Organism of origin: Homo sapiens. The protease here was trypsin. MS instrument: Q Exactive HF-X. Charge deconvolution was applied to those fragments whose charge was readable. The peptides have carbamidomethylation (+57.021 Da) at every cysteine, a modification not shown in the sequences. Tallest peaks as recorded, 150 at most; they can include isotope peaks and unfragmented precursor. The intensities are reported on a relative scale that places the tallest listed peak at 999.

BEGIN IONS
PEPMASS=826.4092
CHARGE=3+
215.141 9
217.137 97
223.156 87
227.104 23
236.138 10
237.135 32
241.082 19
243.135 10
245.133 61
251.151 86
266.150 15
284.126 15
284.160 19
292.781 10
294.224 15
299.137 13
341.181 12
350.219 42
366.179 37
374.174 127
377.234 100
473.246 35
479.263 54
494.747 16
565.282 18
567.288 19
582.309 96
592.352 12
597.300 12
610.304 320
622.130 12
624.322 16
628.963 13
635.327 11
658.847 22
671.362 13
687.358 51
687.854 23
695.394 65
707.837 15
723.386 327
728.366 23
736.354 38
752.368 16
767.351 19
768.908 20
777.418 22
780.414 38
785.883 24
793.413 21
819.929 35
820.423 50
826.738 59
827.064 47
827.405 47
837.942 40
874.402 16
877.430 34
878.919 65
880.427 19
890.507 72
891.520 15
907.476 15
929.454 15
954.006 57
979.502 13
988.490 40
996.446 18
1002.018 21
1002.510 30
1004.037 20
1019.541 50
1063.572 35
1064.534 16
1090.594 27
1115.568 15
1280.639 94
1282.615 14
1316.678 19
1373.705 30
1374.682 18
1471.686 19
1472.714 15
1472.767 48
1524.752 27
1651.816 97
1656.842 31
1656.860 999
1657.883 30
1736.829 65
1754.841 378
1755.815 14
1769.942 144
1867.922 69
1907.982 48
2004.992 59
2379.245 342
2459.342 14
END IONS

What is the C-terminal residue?
Lysine (K).

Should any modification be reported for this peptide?
Yes, modified as follows: a heavy SILAC label on R17, phosphorylation on S19 and a SILAC label on K22.

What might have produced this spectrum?
MLEVHIPSVGPEAEGPR(+6)QS(ph)PEK(+4) (0.99)

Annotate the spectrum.
215.141: int LE-CO; 217.137: a2; 223.156: int HI-CO; 227.104: int PE; 237.135: int VH; 243.135: int LE; 245.133: b2; 251.151: int HI; 266.150: int PSV-H2O; 284.126: int GPE; 284.160: int PSV; 341.181: int PSVG; 350.219: int VHI; 366.179: int EVH; 374.174: b3; 377.234: y3; 473.246: b4; 479.263: int LEVH; 494.747: y8 2+; 582.309: a5; 610.304: b5; 658.847: y12-H3PO4 2+; 687.358: y13-H3PO4 2+; 687.854: y13-H3PO4 2+ M+1; 695.394: a6; 707.837: y12 2+; 723.386: b6; 736.354: y13 2+; 780.414: y15-H3PO4 2+; 785.883: y14 2+; 890.507: y8-H3PO4; 907.476: b8; 954.006: y18-H3PO4 2+; 988.490: y8; 1002.018: b19-H3PO4 2+; 1019.541: y9-H3PO4; 1063.572: b10; 1090.594: y10-H3PO4; 1316.678: y12-H3PO4; 1373.705: y13-H3PO4; 1471.686: y13; 1472.767: y14-H3PO4; 1656.860: y16-H3PO4; 1736.829: y16-H2O; 1754.841: y16; 1769.942: y17-H3PO4; 1867.922: y17; 2004.992: y18

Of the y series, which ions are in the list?
y3, y8, y12, y13, y14, y16, y17 and y18.

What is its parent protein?
Sorting nexin-22 (SNX22, Q96L94), residues 1 to 22.

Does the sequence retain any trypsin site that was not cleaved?
No site was missed.